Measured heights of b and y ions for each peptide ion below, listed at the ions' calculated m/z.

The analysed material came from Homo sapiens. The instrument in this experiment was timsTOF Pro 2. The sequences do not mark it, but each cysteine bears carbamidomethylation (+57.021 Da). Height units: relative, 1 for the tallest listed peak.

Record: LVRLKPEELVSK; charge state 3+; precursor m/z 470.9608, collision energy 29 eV
234.145 / 0.869 y_2
401.221 / 1.000 y_7(2+)
418.771 / 0.811 b_7(2+)
465.269 / 0.804 y_8(2+)
483.293 / 0.843 b_8(2+)
539.835 / 0.896 b_9(2+)
575.340 / 0.431 y_5
599.861 / 0.196 y_10(2+)
610.440 / 0.412 b_5
649.396 / 0.529 y_11(2+)
704.383 / 0.261 y_6
801.435 / 0.379 y_7
929.530 / 0.261 y_8
965.578 / 0.274 b_8

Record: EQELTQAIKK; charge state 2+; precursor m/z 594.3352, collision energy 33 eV
258.108 / 0.648 b_2
387.151 / 0.969 b_3
388.292 / 1.000 y_3
500.235 / 0.523 b_4
587.388 / 0.156 y_5
688.435 / 0.852 y_6
729.341 / 0.914 b_6
801.519 / 0.938 y_7
930.562 / 0.828 y_8

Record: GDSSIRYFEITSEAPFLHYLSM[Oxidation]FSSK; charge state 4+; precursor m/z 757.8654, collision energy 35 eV
234.145 / 0.488 y_2
260.088 / 0.529 b_3
321.177 / 0.471 y_3
463.722 / 0.410 b_8(2+)
468.245 / 0.287 y_4
528.243 / 0.418 b_9(2+)
584.785 / 0.488 b_10(2+)
614.805 / 0.422 y_10(2+)
616.305 / 0.336 b_6
635.309 / 0.434 b_11(2+)
688.339 / 0.373 y_11(2+)
702.313 / 0.451 y_6
736.866 / 0.623 y_12(2+)
743.346 / 0.086 b_13(2+)
772.384 / 0.484 y_13(2+)
779.368 / 0.295 b_7
815.397 / 0.287 y_7
836.906 / 0.582 y_14(2+)
880.422 / 1.000 y_15(2+)
926.437 / 0.205 b_8
930.945 / 0.754 y_16(2+)
978.460 / 0.463 y_8
987.487 / 0.414 y_17(2+)
1055.479 / 0.603 b_9
1115.519 / 0.328 y_9
1125.543 / 0.438 y_19(2+)
1168.563 / 0.381 b_10
1269.611 / 0.086 b_11
1356.643 / 0.328 b_12
1472.724 / 0.225 y_12
1556.723 / 0.209 b_14

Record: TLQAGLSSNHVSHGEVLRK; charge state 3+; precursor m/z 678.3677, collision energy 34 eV
215.139 / 0.513 b_2
343.198 / 0.418 b_3
414.235 / 0.365 b_4
416.298 / 0.243 y_3
505.257 / 0.439 b_10(2+)
581.328 / 0.392 y_10(2+)
584.340 / 0.138 b_6
638.349 / 0.884 y_11(2+)
671.372 / 0.561 b_7
681.865 / 0.455 y_12(2+)
695.347 / 0.339 b_14(2+)
701.430 / 0.148 y_6
725.381 / 0.524 y_13(2+)
781.924 / 0.455 y_14(2+)
810.434 / 1.000 y_15(2+)
838.489 / 0.317 y_7
845.953 / 0.625 y_16(2+)
909.982 / 0.905 y_17(2+)
925.521 / 0.725 y_8
1024.590 / 0.312 y_9

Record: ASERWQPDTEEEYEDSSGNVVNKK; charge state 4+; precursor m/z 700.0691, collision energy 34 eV
379.683 / 0.392 b_6(2+)
389.251 / 0.235 y_3
423.246 / 0.238 y_8(2+)
444.220 / 0.331 b_4
466.762 / 0.335 y_9(2+)
488.319 / 0.635 y_4
524.275 / 0.185 y_10(2+)
587.388 / 0.169 y_5
588.796 / 0.200 y_11(2+)
630.299 / 0.235 b_5
665.289 / 0.365 b_11(2+)
670.328 / 0.588 y_12(2+)
701.430 / 0.331 y_6
758.358 / 1.000 b_6
758.452 / 0.335 y_7
799.371 / 0.596 y_14(2+)
845.484 / 0.292 y_8
855.411 / 0.077 b_7
863.892 / 0.546 y_15(2+)
914.416 / 0.369 y_16(2+)
932.516 / 0.308 y_9
970.438 / 0.500 b_8
971.929 / 0.181 y_17(2+)
1020.456 / 0.404 y_18(2+)
1047.543 / 0.600 y_10
1071.485 / 0.273 b_9
1176.585 / 0.177 y_11
1200.528 / 0.135 b_10
1329.571 / 0.200 b_11
1339.649 / 0.212 y_12

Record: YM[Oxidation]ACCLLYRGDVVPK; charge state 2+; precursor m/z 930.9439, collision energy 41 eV
244.166 / 0.833 y_2
382.143 / 0.992 b_3
442.302 / 1.000 y_4
557.329 / 0.705 y_5
770.452 / 0.492 y_7
933.515 / 0.659 y_8
1419.585 / 0.417 b_11
1617.722 / 0.591 b_13

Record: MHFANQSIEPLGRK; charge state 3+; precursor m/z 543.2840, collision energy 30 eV
285.690 / 0.316 y_5(2+)
360.235 / 0.097 y_3
365.160 / 0.310 b_6(2+)
408.677 / 0.310 b_7(2+)
416.175 / 0.180 b_3
473.319 / 0.269 y_4
487.212 / 0.207 b_4
570.372 / 1.000 y_5
601.255 / 0.378 b_5
606.838 / 0.392 y_11(2+)
663.319 / 0.239 b_12(2+)
680.373 / 0.265 y_12(2+)
699.415 / 0.233 y_6
729.314 / 0.177 b_6
748.902 / 0.398 y_13(2+)
812.499 / 0.224 y_7
816.346 / 0.174 b_7
899.531 / 0.230 y_8
929.430 / 0.156 b_8
1027.589 / 0.183 y_9
1058.472 / 0.165 b_9
1359.738 / 0.280 y_12

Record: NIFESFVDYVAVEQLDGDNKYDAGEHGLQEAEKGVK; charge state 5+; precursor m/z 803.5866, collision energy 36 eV
598.325 / 1.000 y_11(2+)
726.876 / 0.677 y_14(2+)
738.346 / 0.565 b_6
760.420 / 0.379 y_7
837.414 / 0.410 b_7
952.441 / 0.571 b_8
986.990 / 0.404 y_18(2+)
1073.014 / 0.963 y_20(2+)
1115.504 / 0.311 b_9
1130.527 / 0.509 y_21(2+)
1142.542 / 0.727 b_20(2+)
1224.074 / 0.267 b_21(2+)
1285.610 / 0.056 b_11
1400.673 / 0.373 y_26(2+)

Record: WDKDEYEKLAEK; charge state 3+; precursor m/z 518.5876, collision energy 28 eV
276.155 / 0.576 y_2
302.114 / 0.509 b_2
460.277 / 0.303 y_4
545.235 / 0.309 b_4
562.777 / 0.648 y_9(2+)
588.372 / 0.545 y_5
626.825 / 0.788 y_10(2+)
639.804 / 0.739 b_10(2+)
674.278 / 0.224 b_5
684.338 / 1.000 y_11(2+)
704.325 / 0.503 b_11(2+)
717.414 / 0.418 y_6
837.341 / 0.273 b_6
880.477 / 0.352 y_7
966.384 / 0.594 b_7
1009.520 / 0.255 y_8
1094.479 / 0.158 b_8
1124.547 / 0.485 y_9

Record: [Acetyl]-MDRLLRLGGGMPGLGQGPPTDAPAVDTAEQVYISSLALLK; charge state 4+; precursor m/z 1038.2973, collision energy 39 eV
444.318 / 0.585 y_4
617.874 / 1.000 y_11(2+)
621.826 / 0.735 b_11(2+)
644.434 / 0.476 y_6
671.354 / 0.326 b_5
731.466 / 0.408 y_7
844.550 / 0.680 y_8
876.456 / 0.538 b_17(2+)
973.509 / 0.653 b_19(2+)
1007.614 / 0.585 y_9
1106.682 / 0.347 y_10
1117.064 / 1.000 b_22(2+)
1250.644 / 0.476 b_25(2+)
1308.157 / 0.823 b_26(2+)
1394.199 / 0.354 b_28(2+)

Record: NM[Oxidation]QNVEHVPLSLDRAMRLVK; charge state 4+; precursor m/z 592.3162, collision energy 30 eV
435.182 / 0.192 b_7(2+)
437.276 / 0.217 y_7(2+)
504.187 / 0.122 b_4
551.332 / 0.132 y_9(2+)
594.848 / 0.033 y_10(2+)
603.255 / 0.166 b_5
651.390 / 0.098 y_11(2+)
699.916 / 1.000 y_12(2+)
732.298 / 0.173 b_6
747.356 / 0.174 b_13(2+)
749.450 / 0.163 y_13(2+)
817.980 / 0.148 y_14(2+)
882.501 / 0.262 y_15(2+)

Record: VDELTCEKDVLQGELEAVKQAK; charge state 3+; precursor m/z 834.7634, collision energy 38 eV
344.145 / 0.622 b_3
346.208 / 0.689 y_3
474.303 / 0.574 y_4
558.277 / 0.378 b_5
573.372 / 0.466 y_5
595.274 / 0.602 b_10(2+)
600.833 / 0.709 y_11(2+)
644.409 / 0.223 y_6
651.816 / 0.912 b_11(2+)
715.845 / 0.648 b_12(2+)
718.308 / 0.541 b_6
744.356 / 0.939 b_13(2+)
773.452 / 0.602 y_7
808.877 / 0.716 b_14(2+)
828.470 / 0.074 y_15(2+)
847.350 / 0.189 b_7
886.536 / 0.250 y_8
892.991 / 0.439 y_16(2+)
929.941 / 0.284 b_16(2+)
965.459 / 0.804 b_17(2+)
1023.530 / 0.845 y_18(2+)
1072.600 / 1.000 y_10
1080.073 / 0.933 y_19(2+)
1090.472 / 0.622 b_9
1189.541 / 0.574 b_10
1200.658 / 0.521 y_11
1302.625 / 0.230 b_11
1313.742 / 0.068 y_12
1430.683 / 0.628 b_12

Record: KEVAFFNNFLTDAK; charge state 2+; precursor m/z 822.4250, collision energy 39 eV
218.150 / 0.545 y_2
258.145 / 0.702 b_2
333.177 / 0.303 y_3
428.250 / 0.449 b_4
434.225 / 0.702 y_4
547.309 / 0.753 y_5
575.319 / 0.652 b_5
694.377 / 0.674 y_6
722.387 / 0.522 b_6
808.420 / 0.522 y_7
836.430 / 0.051 b_7
922.463 / 0.764 y_8
950.473 / 0.764 b_8
1069.531 / 1.000 y_9
1097.542 / 0.393 b_9
1210.625 / 0.433 b_10
1216.600 / 0.798 y_10
1287.637 / 0.500 y_11
1311.673 / 0.388 b_11
1386.705 / 0.506 y_12
1426.700 / 0.540 b_12
1497.737 / 0.259 b_13
1515.748 / 0.230 y_13